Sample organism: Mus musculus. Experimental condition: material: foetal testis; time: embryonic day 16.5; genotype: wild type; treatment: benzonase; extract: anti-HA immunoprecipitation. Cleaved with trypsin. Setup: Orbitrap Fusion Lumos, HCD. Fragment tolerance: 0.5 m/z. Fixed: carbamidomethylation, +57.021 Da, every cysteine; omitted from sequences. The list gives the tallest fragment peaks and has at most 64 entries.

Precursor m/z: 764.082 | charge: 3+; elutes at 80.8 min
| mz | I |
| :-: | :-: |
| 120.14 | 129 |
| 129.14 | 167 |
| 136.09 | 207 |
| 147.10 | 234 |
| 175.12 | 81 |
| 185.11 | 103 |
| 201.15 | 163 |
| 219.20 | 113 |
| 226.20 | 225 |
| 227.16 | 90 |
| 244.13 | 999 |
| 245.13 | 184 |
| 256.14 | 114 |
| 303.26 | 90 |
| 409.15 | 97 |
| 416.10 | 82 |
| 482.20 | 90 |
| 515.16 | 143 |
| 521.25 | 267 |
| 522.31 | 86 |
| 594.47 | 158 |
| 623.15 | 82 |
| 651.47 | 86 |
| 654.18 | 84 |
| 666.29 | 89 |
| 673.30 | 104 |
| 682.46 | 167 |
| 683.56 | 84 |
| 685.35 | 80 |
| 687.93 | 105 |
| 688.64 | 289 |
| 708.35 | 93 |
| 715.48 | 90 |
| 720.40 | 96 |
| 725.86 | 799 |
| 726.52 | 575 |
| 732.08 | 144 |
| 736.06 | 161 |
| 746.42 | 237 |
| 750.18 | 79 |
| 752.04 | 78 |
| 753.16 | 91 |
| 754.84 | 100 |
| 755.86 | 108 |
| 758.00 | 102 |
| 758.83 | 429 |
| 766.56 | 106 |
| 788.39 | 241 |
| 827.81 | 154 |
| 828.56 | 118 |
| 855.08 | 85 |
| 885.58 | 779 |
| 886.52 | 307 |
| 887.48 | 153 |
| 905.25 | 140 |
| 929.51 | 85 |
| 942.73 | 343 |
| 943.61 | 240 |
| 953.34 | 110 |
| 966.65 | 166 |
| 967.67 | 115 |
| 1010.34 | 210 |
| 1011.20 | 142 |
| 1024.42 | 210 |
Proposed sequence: DIPRPILLGAGPNRPSDGGYPK
Match confidence: good
Modifications: none
Formula: C102H164N30O30
Calculated monoisotopic mass: 2289.2230 Da
Share of listed intensity explained: 46%
Cleavages seen: 9 of 21
Measured neutral mass: 2289.224 Da
Ion assignments: 129.14 (y1-18), 136.09 (imm. Y), 147.10 (y1), 201.15 (a2), 226.20 (y2-18), 244.13 (y2), 482.20 (b4), 521.25 (y5), 522.31 (y5 isotope), 594.47 (y11(2+)), 725.86 (y21(3+)), 736.06 (b14(2+)), 788.39 (b7-17), 827.81 (b16(2+)), 885.58 (b17(2+)), 905.25 (y18(2+) or b18-18(2+)), 942.73 (b19(2+)), 1024.42 (b20(2+))